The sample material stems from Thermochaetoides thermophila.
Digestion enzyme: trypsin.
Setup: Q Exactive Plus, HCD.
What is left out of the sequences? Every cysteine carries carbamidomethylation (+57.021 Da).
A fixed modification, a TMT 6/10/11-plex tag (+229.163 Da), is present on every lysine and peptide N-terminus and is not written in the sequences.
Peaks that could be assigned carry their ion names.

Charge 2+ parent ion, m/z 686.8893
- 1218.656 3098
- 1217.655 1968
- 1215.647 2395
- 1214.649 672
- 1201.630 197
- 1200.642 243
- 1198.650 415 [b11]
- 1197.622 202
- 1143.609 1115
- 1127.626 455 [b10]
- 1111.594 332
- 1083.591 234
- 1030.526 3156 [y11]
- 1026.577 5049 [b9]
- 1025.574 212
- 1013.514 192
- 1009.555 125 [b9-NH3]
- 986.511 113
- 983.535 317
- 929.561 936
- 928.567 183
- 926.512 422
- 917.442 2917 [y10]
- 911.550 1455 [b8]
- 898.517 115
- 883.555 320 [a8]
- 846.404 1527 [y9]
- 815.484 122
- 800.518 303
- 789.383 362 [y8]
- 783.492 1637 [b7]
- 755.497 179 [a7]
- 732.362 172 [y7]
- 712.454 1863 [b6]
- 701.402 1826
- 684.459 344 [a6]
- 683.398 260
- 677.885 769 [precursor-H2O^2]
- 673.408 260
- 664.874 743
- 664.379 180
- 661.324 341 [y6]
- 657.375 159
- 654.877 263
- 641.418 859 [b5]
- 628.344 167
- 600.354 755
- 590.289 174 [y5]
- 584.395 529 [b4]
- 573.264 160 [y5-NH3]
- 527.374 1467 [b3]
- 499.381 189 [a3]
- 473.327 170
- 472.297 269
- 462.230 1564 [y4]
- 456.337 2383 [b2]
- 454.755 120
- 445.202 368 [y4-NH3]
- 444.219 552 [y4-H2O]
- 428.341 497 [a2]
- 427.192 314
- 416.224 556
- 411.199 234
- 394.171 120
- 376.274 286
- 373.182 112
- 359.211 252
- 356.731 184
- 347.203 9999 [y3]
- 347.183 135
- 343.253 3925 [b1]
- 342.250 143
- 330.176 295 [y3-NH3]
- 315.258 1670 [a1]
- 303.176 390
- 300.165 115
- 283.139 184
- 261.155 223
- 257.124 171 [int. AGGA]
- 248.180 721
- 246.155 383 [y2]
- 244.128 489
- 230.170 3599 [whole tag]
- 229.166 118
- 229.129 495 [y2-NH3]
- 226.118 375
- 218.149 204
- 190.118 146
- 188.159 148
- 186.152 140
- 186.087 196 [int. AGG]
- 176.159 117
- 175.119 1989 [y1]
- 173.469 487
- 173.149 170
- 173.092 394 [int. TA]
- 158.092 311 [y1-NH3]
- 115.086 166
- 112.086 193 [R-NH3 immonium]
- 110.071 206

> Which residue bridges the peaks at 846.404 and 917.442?
Gap 71.038: alanine (A), residue mass 71.037.

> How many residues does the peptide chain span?
It contains 12 residues.

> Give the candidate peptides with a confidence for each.
LIAGGAAQN[Deamidated]TAR
Probability correct: 99%
Runners-up: none in contention

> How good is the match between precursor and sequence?
Referenced to the computed m/z of 686.8909, the error is -2.4 ppm.